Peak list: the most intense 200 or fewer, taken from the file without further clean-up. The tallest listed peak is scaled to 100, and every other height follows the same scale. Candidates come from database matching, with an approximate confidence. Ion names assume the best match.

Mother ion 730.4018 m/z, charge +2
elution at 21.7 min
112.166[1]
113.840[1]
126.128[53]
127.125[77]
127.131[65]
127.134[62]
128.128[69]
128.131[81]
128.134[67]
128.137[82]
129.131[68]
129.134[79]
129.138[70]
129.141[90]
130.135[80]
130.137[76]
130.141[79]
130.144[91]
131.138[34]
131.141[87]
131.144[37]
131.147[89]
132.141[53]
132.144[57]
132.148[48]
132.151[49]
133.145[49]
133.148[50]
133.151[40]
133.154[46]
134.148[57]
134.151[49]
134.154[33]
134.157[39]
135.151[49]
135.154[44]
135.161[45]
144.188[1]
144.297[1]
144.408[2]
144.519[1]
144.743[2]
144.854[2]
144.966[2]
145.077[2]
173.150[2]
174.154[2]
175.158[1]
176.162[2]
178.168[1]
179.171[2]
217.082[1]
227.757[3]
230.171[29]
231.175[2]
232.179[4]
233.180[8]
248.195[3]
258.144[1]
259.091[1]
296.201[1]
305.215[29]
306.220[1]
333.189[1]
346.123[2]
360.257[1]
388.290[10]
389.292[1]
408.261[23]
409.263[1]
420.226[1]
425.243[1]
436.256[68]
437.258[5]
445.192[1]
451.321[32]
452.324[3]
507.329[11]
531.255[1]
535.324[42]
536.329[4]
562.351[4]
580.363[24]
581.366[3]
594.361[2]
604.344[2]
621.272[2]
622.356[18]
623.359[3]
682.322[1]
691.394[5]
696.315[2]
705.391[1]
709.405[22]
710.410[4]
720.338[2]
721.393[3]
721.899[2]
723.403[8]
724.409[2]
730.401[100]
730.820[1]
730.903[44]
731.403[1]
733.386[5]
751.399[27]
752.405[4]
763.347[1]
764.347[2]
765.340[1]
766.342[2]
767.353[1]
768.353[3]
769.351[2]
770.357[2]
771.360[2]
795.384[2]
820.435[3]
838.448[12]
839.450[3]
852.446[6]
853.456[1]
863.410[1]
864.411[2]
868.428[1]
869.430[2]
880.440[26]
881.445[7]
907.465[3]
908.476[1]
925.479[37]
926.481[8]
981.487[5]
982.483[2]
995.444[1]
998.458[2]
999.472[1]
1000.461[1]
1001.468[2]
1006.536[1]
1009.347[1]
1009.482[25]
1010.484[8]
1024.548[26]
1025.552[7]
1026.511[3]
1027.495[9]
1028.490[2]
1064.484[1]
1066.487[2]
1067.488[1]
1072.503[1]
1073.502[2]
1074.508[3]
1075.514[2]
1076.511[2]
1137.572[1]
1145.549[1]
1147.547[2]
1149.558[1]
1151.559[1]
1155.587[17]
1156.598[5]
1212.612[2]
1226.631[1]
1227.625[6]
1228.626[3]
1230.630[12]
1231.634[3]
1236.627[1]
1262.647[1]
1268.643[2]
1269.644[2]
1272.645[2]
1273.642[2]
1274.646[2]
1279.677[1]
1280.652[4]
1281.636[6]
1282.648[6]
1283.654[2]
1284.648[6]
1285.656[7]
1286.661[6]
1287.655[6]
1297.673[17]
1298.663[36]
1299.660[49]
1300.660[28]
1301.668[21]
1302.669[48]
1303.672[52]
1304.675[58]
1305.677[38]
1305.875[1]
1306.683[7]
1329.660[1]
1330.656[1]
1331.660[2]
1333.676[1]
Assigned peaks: 126.128 tag reporter, 127.125 tag reporter, 127.131 tag reporter, 127.134 tag reporter, 128.128 tag reporter, 128.131 tag reporter, 128.134 tag reporter, 128.137 tag reporter, 129.131 tag reporter, 129.134 tag reporter, 129.138 tag reporter, 129.141 tag reporter, 130.135 tag reporter, 130.137 tag reporter, 130.141 tag reporter, 130.144 tag reporter, 131.138 tag reporter, 131.141 tag reporter, 131.144 tag reporter, 131.147 tag reporter, 132.141 tag reporter, 132.144 tag reporter, 132.148 tag reporter, 132.151 tag reporter, 133.145 tag reporter, 133.148 tag reporter, 133.151 tag reporter, 133.154 tag reporter, 134.148 tag reporter, 134.151 tag reporter, 134.154 tag reporter, 134.157 tag reporter, 135.151 tag reporter, 135.154 tag reporter, 135.161 tag reporter, 217.082 int(SE), 259.091 int(EE), 305.215 tag ion, 306.220 tag ion M+1, 346.123 int(SEE), 408.261 a1, 409.263 a1 M+1, 436.256 b1, 437.258 b1 M+1, 445.192 int(VSEE), 451.321 y1, 452.324 y1 M+1, 507.329 a2, 535.324 b2, 536.329 b2 M+1, 562.351 y2-18, 580.363 y2, 581.366 y2 M+1, 594.361 a3, 604.344 b3-18, 622.356 b3, 623.359 b3 M+1, 691.394 y3-18, 709.405 y3, 710.410 y3 M+1, 721.393 parent-18^2, 721.899 parent-18^2 M+1, 723.403 a4, 724.409 a4 M+1, 730.401 parent^2, 730.903 parent^2 M+1, 731.403 parent^2 M+2, 733.386 b4-18, 751.399 b4, 752.405 b4 M+1, 820.435 y4-18, 838.448 y4, 839.450 y4 M+1, 852.446 a5, 853.456 a5 M+1, 880.440 b5, 881.445 b5 M+1, 907.465 y5-18, 908.476 y5-18 M+1, 925.479 y5, 926.481 y5 M+1, 981.487 a6, 982.483 a6 M+1, 1006.536 y6-18, 1009.482 b6, 1010.484 b6 M+1, 1024.548 y6, 1025.552 y6 M+1
Candidate: (tmtpro)-MVSEEEK(tmtpro)
Assignment confidence: 0.99
Theoretical neutral mass: 1458.7885 Da
Mass error: +0.4 ppm
Backbone bonds with an ion: 6 of 6
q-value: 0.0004
Protein: Coiled-coil domain-containing protein 43 (CCDC43, Q96MW1)
Location: 119-125
Taxon: Homo sapiens
Neutral mass: 1458.789 Da

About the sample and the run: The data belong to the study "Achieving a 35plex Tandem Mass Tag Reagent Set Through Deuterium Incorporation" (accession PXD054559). Organism(s): Homo sapiens. Protease: trypsin. Precursors were fragmented using HCD.